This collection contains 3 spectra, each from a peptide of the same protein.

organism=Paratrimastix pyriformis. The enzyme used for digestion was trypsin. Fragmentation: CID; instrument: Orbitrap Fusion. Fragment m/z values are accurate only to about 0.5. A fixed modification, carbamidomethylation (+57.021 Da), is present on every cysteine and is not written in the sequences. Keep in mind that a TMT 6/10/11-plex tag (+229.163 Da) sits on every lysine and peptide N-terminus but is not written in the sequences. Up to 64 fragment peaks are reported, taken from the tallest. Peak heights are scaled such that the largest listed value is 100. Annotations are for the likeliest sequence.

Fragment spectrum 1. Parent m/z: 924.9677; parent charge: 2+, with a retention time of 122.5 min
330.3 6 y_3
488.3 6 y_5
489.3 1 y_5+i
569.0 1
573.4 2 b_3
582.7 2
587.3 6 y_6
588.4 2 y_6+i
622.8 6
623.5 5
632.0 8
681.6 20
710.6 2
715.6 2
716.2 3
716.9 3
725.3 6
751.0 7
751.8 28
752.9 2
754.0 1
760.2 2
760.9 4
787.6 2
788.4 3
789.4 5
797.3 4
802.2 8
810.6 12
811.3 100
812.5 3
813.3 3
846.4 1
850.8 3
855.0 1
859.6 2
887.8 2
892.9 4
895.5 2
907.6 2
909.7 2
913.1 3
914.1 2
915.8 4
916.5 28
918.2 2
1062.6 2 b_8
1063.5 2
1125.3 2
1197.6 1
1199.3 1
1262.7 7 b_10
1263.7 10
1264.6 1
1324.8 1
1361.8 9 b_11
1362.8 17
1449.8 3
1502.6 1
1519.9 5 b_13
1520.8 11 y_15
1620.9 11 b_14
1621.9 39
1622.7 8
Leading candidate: VDESADSETVVSATPL
Confidence: 99%

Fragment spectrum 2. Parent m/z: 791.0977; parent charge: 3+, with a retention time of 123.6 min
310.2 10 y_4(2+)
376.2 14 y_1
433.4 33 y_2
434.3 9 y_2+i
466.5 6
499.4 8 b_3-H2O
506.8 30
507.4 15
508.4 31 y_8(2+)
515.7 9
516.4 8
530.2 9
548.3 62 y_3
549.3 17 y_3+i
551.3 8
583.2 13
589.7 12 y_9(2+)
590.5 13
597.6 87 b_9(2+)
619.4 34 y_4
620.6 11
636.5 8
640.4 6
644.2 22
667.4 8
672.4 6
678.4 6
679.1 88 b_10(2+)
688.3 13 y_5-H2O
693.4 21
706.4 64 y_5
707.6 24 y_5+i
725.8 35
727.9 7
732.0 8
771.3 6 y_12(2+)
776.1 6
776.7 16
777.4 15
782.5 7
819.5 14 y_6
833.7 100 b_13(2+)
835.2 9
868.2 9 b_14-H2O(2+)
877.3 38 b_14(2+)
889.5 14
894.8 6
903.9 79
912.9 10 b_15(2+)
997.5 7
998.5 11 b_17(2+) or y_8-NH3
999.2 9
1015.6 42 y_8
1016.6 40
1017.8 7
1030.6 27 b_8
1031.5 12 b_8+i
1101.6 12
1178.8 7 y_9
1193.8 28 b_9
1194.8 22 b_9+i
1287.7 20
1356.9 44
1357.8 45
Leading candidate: SLSSPETVYYPVLSADGK
Confidence: 99%

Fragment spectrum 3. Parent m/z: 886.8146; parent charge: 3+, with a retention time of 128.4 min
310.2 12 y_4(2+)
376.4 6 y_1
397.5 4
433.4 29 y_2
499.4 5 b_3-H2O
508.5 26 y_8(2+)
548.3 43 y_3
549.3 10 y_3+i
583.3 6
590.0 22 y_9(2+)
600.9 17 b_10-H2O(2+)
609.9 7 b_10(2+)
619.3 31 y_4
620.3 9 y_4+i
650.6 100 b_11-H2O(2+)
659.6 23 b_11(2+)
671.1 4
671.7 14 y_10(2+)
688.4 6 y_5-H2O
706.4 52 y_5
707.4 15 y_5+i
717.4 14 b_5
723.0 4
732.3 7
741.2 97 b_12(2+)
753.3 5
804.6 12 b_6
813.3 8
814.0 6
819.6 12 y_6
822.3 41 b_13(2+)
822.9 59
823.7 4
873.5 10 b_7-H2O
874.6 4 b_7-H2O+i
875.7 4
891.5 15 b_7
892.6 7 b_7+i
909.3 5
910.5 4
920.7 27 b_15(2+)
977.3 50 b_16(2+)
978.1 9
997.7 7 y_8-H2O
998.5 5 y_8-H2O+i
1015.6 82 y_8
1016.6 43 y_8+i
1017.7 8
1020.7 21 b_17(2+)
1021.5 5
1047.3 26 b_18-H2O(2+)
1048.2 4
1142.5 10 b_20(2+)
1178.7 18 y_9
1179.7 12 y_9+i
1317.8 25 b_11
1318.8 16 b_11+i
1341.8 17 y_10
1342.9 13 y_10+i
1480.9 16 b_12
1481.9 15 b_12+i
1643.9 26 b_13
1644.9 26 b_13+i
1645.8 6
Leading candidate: TVSSLSSPETVYYPVLSADGK
Confidence: 99%

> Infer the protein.
Dolichyl-diphosphooligosaccharide--protein glycosyltransferase 48 kDa subunit (PAPYR_4005, A0ABQ8UM99).

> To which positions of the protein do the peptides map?
VDESADSETVVSATPL (130-145), TVSSLSSPETVYYPVLSADGK (167-187), SLSSPETVYYPVLSADGK (170-187).

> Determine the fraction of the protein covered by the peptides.
Residue count: 37 covered of 415 total (9%).